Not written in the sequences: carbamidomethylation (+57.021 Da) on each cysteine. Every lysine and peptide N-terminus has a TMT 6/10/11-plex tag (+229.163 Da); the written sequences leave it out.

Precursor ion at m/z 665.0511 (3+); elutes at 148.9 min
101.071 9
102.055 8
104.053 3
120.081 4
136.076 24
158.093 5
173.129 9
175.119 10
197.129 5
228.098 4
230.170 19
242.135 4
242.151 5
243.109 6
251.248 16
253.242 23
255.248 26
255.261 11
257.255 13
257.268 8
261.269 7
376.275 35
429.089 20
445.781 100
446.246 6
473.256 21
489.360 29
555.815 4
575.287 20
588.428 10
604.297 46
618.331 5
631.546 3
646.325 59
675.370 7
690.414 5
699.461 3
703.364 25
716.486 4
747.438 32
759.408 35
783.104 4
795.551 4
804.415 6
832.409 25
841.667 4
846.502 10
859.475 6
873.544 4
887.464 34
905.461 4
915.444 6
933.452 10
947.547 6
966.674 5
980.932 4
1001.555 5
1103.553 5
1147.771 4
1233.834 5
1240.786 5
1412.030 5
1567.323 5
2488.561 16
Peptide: TDEALQLYNQVIK
Estimated confidence: 0.99
Molecular formula: C84[13C]8H151N19[15N]2O27; Bond coverage: 9 of 12
What each peak is: imm Q 101.071, imm E 102.055, imm Y 136.076, whole tag 230.170, y1 376.275, b2 446.246, y2 489.360, b3 575.287, y3 588.428, a4 618.331, b4 646.325, y4-NH3 699.461, y4 716.486, b5 759.408, a6 859.475, b6 887.464
Looks chimeric with: GGEMVETLTVGSTTLIR [z=3] - y1 175.119, b3 473.256, b4 604.297, y6 690.414, b5 703.364, y7 747.438, b6 832.409, y8 846.502, b7 933.452, y9 947.547

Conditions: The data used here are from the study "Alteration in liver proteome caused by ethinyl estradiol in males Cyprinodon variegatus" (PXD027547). The material is from Cyprinodon variegatus. Conditions of this sample: run type: fraction series; material: liver; sex: male; TMT mix: 5 ethinyl estradiol 100 ng/L pools and 5 solvent control (DMSO) pools; time: 7 days exposure. Protein cleavage by trypsin. Instrument of acquisition: LTQ Orbitrap Elite.